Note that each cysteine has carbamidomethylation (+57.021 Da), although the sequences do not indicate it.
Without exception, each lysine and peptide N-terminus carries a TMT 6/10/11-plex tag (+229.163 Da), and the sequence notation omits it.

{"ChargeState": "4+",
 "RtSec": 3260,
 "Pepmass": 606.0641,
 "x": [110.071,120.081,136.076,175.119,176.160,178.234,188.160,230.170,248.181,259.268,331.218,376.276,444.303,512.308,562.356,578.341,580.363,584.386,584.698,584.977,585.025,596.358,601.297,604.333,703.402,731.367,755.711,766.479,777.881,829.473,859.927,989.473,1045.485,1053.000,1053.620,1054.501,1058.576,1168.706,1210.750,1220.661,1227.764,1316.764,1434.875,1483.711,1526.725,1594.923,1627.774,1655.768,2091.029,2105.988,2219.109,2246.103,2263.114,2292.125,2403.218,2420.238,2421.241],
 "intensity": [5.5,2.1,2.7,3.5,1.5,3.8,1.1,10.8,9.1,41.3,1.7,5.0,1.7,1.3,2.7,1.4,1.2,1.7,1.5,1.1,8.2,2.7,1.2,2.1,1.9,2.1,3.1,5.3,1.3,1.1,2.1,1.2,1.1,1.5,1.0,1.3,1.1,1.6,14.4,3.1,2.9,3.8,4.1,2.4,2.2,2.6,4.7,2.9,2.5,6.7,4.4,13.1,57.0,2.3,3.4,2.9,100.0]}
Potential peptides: unidentified

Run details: The sample was obtained from Bacillus subtilis PY79. Sample details: strain: PY79; material: mature spores; extract: high pH reversed-phase peptide fraction; fraction: 6. The protein sample was treated with trypsin for digestion. Measured on Orbitrap Fusion.